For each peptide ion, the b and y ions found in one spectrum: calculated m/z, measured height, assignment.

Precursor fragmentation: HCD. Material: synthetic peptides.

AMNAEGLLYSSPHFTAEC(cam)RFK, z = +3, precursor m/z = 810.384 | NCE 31
147.11(14) y1; 203.08(37) b2; 317.13(57) b3; 388.16(26) b4;
598.29(31) y9 2+; 610.31(20) y4; 646.81(59) y10 2+; 690.33(21) y11 2+;
733.85(37) y12 2+; 739.36(18) y5; 815.38(97) y13 2+; 871.92(93) y14 2+;
911.44(62) y7; 928.46(34) y15 2+; 956.97(100) y16 2+; 1021.49(51) y17 2+;
1057.01(35) y18 2+; 1058.51(59) y8; 1068.49(6) b19 2+; 1114.03(32) y19 2+;
1195.57(25) y9; 1292.62(73) y10; 1379.65(26) y11; 1466.68(34) y12;
1629.75(24) y13

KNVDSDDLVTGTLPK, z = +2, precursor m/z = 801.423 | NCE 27
147.11(5) y1; 243.15(10) b2; 244.17(100) y2; 342.21(12) b3;
357.25(9) y3; 457.24(22) b4; 458.30(2) y4; 493.74(2) b9 2+;
515.32(10) y5; 544.27(5) b5; 616.37(20) y6; 623.30(6) b12 2+;
659.30(10) b6; 715.43(10) y7; 737.38(4) y14 2+; 774.33(10) b7;
828.52(13) y8; 887.41(8) b8; 943.55(13) y9; 986.48(20) b9;
1058.57(11) y10; 1087.53(4) b10; 1144.55(4) b11; 1145.60(29) y11;
1245.60(13) b12; 1260.63(37) y12; 1358.68(47) b13; 1359.70(41) y13;
1455.73(1) b14; 1473.74(34) y14

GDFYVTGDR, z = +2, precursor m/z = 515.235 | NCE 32
173.06(5) b2; 175.12(16) y1; 290.15(2) y2; 320.12(26) b3;
347.17(17) y3; 448.22(75) y4; 483.19(4) b4; 547.28(100) y5;
582.26(1) b5; 710.35(58) y6; 857.42(9) y7

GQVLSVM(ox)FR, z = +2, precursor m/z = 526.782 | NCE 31
175.12(4) y1; 186.09(100) b2; 285.16(31) b3; 322.19(4) y2;
384.71(2) y6 2+; 398.24(1) b4; 469.22(7) y3; 568.29(11) y4;
655.32(57) y5; 768.41(58) y6; 867.48(32) y7

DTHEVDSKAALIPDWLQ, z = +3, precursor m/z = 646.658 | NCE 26
147.08(100) y1; 260.16(20) y2; 354.14(3) b3; 446.24(2) y3;
483.18(6) b4; 527.74(4) b10 2+; 582.25(7) b5; 584.29(21) b11 2+;
640.83(33) b12 2+; 658.32(19) y5; 689.35(2) b13 2+; 697.28(6) b6;
746.87(23) b14 2+; 771.40(2) y6; 839.91(45) b15 2+; 896.45(15) b16 2+;
912.41(1) b8; 1054.48(2) b10; 1167.56(5) b11; 1280.65(10) b12

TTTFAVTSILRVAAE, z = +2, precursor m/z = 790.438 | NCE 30
148.06(13) y1; 203.10(11) b2; 219.10(13) y2; 290.13(3) y3;
304.15(6) b3; 389.20(3) y4; 451.22(5) b4; 522.26(12) b5;
545.30(20) y5; 565.33(1) y11 2+; 596.34(8) b11 2+; 621.32(7) b6;
645.87(2) b12 2+; 658.39(28) y6; 722.37(2) b7; 771.47(16) y7;
858.50(41) y8; 959.55(100) y9; 1058.62(58) y10; 1129.66(45) y11;
1191.67(8) b11; 1276.73(18) y12; 1290.74(4) b12; 1361.78(9) b13;
1377.77(9) y13; 1432.82(2) b14

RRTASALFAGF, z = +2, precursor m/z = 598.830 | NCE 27
166.09(50) y1; 223.11(25) y2; 452.26(75) b8 2+; 487.78(100) b9 2+;
516.29(75) b10 2+